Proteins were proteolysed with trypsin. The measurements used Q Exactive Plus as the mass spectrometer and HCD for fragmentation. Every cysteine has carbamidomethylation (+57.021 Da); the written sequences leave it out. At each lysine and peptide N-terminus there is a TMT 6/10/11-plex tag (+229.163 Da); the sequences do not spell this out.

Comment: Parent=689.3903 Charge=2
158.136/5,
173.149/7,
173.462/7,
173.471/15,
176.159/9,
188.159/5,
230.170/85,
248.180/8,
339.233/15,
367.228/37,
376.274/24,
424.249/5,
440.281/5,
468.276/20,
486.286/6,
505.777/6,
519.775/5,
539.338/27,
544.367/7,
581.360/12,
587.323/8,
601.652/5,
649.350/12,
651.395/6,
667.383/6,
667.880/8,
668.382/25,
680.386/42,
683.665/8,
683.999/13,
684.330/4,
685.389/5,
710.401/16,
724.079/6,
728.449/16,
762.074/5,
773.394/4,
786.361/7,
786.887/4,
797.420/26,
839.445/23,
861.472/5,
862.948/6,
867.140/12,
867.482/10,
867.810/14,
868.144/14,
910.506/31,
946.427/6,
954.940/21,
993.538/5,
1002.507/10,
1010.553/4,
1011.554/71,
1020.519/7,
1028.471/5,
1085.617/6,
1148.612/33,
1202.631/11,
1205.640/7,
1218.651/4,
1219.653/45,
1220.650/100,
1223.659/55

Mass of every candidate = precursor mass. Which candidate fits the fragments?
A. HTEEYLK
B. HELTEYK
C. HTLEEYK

The peptide is HTLEEYK (C).

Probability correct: 99%
Ion assignments: 376.274 (y1 +K); 539.338 (y2 +Y); 668.382 (y3 +E); 797.420 (y4 +E); 910.506 (y5 +L); 1011.554 (y6 +T); 367.228 (b1 +H); 468.276 (b2 +T); 581.360 (b3 +L); 710.401 (b4 +E); 839.445 (b5 +E); 1002.507 (b6 +Y); 993.538 (y6-H2O); 339.233 (a1); 440.281 (a2); 680.386 (parent-H2O++); 230.170 (whole tag)